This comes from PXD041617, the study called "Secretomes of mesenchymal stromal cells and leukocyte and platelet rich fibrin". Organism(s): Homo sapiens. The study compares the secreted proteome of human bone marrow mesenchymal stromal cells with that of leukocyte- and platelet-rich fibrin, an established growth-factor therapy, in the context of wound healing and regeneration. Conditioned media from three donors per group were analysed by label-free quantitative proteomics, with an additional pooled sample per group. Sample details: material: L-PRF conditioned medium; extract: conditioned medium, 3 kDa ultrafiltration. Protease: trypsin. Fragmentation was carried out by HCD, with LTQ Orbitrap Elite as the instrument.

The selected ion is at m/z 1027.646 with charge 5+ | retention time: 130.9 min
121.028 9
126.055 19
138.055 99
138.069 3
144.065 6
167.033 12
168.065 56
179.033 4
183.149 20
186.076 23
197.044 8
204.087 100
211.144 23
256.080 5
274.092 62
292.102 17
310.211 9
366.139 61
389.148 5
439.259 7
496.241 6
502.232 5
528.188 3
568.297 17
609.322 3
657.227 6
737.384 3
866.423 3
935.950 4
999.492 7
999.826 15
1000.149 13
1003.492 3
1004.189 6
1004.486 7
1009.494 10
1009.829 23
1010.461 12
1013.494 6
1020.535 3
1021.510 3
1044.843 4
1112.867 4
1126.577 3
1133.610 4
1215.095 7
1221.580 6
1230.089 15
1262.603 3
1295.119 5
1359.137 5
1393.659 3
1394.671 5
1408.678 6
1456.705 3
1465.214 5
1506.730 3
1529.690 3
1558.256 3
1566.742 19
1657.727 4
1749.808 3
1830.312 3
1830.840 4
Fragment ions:
y24++ 1408.678
b3 +IC(cam)D 389.148
b4 +L 502.232
b9 1013.494
b16++ 935.950
oxonium HexNAc fragment 138.055
oxonium HexNAc fragment 144.065
oxonium HexNAc-2H2O 168.065
oxonium HexNAc-H2O 186.076
oxonium HexNAc 204.087
oxonium NeuAc-H2O 274.092
oxonium NeuAc 292.102
oxonium HexHexNAc 366.139
oxonium Hex2HexNAc 528.188
oxonium HexHexNAcNeuAc 657.227
Y1+++ 1044.843
Y0++ 1465.214
Y1++ 1566.742
Y4++ 1830.312
Rank 1: IC(cam)DLLVANNHFAHFFAPQN(HexNAc4Hex5NeuAc2)LTNMNK
Estimated probability: 0.90
Lower-ranked matches: -
Molecular formula: C215H333N43O97S2; Theoretical neutral mass: 5133.1888 Da; Backbone bonds with an ion: 5 of 24; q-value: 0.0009; Residues the ladder does not order: C2-D3, L5-N9, H10-A16, P17-K25